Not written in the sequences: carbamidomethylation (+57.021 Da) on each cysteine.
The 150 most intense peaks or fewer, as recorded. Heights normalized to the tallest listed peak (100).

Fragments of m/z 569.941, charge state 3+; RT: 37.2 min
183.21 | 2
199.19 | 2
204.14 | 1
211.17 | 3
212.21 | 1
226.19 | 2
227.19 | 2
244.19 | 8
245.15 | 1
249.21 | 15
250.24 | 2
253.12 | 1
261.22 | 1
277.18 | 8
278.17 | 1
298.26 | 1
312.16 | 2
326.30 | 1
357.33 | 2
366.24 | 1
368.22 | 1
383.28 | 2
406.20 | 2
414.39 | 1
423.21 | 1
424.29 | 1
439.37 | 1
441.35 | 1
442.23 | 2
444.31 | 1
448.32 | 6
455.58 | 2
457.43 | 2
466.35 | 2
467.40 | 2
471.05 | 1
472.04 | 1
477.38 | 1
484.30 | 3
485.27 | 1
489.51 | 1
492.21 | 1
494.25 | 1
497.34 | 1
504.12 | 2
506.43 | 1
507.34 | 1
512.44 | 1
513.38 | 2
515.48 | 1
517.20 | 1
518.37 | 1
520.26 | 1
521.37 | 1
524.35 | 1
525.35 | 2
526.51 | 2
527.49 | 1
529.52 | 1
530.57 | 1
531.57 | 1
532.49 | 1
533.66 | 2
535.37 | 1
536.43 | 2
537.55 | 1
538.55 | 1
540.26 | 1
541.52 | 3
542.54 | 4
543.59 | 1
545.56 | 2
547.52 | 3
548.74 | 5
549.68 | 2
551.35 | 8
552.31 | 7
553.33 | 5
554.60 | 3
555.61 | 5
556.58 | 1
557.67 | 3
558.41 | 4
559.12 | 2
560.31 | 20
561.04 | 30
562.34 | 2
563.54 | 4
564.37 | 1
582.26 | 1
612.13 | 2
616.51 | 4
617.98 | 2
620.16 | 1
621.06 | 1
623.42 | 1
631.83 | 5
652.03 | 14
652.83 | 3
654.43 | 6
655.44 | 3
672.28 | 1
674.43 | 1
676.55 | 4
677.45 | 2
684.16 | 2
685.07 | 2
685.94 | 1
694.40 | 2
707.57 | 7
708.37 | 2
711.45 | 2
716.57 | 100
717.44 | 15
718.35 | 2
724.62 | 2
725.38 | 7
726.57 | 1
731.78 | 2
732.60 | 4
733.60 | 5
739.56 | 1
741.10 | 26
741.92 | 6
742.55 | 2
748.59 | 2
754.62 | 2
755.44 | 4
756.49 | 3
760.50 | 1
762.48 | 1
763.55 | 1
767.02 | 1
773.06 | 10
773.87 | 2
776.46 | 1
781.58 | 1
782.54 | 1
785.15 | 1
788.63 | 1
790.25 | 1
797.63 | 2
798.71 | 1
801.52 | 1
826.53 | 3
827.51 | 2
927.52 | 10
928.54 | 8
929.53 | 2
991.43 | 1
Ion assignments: y10++ = 616.51, y11++ +A = 652.03, y12++ +E = 716.57, y13++ +L = 773.06, b2 +YL = 277.18, b3 +E = 406.20, a2 = 249.21
Peptide matches:
- YLEAM(+15.99)AVIEHMQEK (prob. 80%)
- YLEAMAVIEHM(+15.99)QEK (prob. 15%)
The fragments leave the site open.

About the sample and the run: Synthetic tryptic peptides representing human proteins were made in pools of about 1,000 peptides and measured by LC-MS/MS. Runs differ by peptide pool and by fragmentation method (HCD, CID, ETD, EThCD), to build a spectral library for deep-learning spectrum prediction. The sample: run type: standard; material: synthetic tryptic peptide pool. Data were collected with CID fragmentation on Orbitrap Fusion ETD. MS2 resolution: low (0.5 m/z tolerance). Material: synthetic peptides.